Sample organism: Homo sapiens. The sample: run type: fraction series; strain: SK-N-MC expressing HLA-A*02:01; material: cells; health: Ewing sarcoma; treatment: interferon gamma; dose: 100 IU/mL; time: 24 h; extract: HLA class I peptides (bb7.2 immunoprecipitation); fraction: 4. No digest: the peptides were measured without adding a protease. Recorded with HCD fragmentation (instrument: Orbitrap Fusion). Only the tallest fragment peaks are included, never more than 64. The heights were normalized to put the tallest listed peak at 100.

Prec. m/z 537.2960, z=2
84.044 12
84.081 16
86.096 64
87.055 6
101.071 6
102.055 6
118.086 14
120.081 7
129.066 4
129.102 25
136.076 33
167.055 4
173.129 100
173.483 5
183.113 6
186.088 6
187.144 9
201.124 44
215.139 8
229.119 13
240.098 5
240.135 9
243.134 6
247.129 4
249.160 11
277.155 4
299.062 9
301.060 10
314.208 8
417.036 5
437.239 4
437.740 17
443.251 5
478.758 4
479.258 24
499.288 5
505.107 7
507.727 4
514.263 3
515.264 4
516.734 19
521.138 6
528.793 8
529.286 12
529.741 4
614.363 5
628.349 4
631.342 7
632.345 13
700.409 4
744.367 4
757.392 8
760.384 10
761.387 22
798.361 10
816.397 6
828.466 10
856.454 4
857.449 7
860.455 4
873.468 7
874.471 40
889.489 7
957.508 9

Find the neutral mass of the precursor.
Computed: 1072.577 Da. Method: (m/z − 1.00728) × 2.

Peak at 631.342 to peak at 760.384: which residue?
Gap 129.042: glutamate (E), residue mass 129.043.

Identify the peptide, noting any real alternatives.
1) SLLEKQQEV, probability 0.95

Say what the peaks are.
84.044 (imm. E-H2O), 84.081 (imm. K-NH3), 86.096 (imm. L/I), 101.071 (imm. Q), 102.055 (imm. E), 118.086 (y1), 173.129 (a2), 183.113 (b2-H2O), 201.124 (b2), 229.119 (y2-H2O), 247.129 (y2), 314.208 (b3), 437.239 (y7++), 443.251 (b4), 478.758 (b8++), 499.288 (internal LEKQ), 514.263 (internal EKQQ), 631.342 (y5), 760.384 (y6), 873.468 (y7)